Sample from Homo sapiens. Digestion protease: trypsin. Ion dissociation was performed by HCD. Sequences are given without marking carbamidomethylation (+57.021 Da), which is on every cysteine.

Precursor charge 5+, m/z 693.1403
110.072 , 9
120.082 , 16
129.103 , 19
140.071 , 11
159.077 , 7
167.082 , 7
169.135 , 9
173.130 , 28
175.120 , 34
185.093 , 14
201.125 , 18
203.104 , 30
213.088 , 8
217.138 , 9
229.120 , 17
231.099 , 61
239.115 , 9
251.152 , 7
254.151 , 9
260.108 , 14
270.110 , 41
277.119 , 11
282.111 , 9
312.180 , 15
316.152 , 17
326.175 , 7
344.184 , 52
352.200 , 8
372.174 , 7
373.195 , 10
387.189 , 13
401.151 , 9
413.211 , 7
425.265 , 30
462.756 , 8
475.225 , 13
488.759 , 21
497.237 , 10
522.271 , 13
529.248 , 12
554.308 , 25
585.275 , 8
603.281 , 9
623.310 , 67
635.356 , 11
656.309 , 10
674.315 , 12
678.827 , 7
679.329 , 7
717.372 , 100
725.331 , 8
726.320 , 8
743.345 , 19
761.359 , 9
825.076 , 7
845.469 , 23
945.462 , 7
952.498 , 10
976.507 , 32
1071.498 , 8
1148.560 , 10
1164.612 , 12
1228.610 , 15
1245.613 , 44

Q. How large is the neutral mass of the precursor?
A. M = (m/z − 1.00728) × 5 = 3460.665 Da.

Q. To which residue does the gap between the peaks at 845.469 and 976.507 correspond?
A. A residue mass of 131.040, that of methionine (M), matches the observed gap of 131.038.

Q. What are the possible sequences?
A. TELMQASLDPSVTHLM(+15.99)GLFEPGDMKYEIHR - confident

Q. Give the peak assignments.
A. 175.120 = y1 | 312.180 = y2 | 425.265 = y3 | 554.308 = y4 | 717.372 = y5 | 845.469 = y6 | 976.507 = y7 | 488.759 = y7²⁺ | 326.175 = y7³⁺ | 1148.560 = y9 | 1245.613 = y10 | 623.310 = y10²⁺ | 825.076 = y21³⁺ | 231.099 = b2 | 344.184 = b3 | 475.225 = b4 | 603.281 = b5 | 674.315 = b6 | 761.359 = b7 | 678.827 = y11-H2O²⁺ | 213.088 = b2-H2O | 585.275 = b5-H2O | 656.309 = b6-H2O | 743.345 = b7-H2O | 203.104 = a2 | 159.077 = int(AS) | 167.082 = int(PS-H2O) | 173.130 = int(SL-CO) | 185.093 = int(PS) | 201.125 = int(SL) | 229.120 = int(LD) | 239.115 = int(TH) | 251.152 = int(HL) | 260.108 = int(MQ) | 270.110 = int(PGD) | 277.119 = int(FE) | 316.152 = int(SLD) | 352.200 = int(THL) | 373.195 = int(LMQ) | 387.189 = int(ASLD) | 401.151 = int(PGDM) | 522.271 = int(PSVTH) | 529.248 = int(PGDMK) | 635.356 = int(PSVTHL) | 110.072 = immonium H | 120.082 = immonium F | 679.329 = y11-H2O²⁺ iso1

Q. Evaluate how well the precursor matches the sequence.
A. The error is +5.4 ppm, given a calculated m/z of 693.1366.